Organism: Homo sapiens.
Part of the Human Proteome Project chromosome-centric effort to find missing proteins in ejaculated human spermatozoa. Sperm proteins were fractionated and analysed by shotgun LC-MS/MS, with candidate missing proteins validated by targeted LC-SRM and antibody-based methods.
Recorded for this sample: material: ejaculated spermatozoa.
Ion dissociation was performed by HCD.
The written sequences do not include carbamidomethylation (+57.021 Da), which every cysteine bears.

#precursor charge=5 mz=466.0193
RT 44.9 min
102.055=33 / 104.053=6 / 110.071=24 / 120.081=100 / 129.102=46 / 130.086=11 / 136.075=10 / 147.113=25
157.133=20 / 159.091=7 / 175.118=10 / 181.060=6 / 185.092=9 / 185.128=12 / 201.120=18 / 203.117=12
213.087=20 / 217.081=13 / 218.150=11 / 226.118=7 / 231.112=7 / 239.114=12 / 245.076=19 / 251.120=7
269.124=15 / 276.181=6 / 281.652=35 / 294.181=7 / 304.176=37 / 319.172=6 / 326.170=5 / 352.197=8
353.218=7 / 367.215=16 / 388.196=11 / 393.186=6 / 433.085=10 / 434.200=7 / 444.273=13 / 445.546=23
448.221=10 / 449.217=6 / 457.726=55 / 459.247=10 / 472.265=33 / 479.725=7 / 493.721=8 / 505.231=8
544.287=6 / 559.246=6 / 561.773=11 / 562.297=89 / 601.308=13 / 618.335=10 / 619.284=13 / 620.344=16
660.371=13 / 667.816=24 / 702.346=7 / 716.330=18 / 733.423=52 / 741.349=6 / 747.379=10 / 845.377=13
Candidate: RFPAEDEFPDLSAHNNHMAK, probability 99%
PTMs: none
Elemental formula: C101H148N30O32S
Calculated monoisotopic mass: 2325.0597 Da
Explained intensity: 45%
Protein: Creatine kinase B-type (CKB, P12277)
Precursor neutral mass: 2325.060 Da
Matched peaks:
102.055=33 "immonium E" / 104.053=6 "immonium M" / 110.071=24 "immonium H" / 120.081=100 "immonium F" / 129.102=46 "y1-18" / 130.086=11 "y1-17" / 136.075=10 "none" / 147.113=25 "y1"
157.133=20 "none" / 159.091=7 "none" / 175.118=10 "none" / 181.060=6 "none" / 185.092=9 "none" / 185.128=12 "none" / 201.120=18 "b3(2+)" / 203.117=12 "none"
213.087=20 "none" / 217.081=13 "none" / 218.150=11 "y2" / 226.118=7 "none" / 231.112=7 "none" / 239.114=12 "none" / 245.076=19 "none" / 251.120=7 "none"
269.124=15 "none" / 276.181=6 "a2" / 281.652=35 "none" / 294.181=7 "none" / 304.176=37 "b2" / 319.172=6 "none" / 326.170=5 "PDL internal" / 352.197=8 "none"
353.218=7 "none" / 367.215=16 "none" / 388.196=11 "none" / 393.186=6 "none" / 433.085=10 "none" / 434.200=7 "none" / 444.273=13 "a4" / 445.546=23 "y12(3+)"
448.221=10 "none" / 449.217=6 "none" / 457.726=55 "none" / 459.247=10 "none" / 472.265=33 "b4" / 479.725=7 "none" / 493.721=8 "none" / 505.231=8 "y9(2+)"
544.287=6 "none" / 559.246=6 "none" / 561.773=11 "y10(2+)" / 562.297=89 "none" / 601.308=13 "b5" / 618.335=10 "none" / 619.284=13 "y11(2+)" / 620.344=16 "none"
660.371=13 "none" / 667.816=24 "y12(2+)" / 702.346=7 "none" / 716.330=18 "b6" / 733.423=52 "none" / 741.349=6 "y13(2+)" / 747.379=10 "none" / 845.377=13 "b7"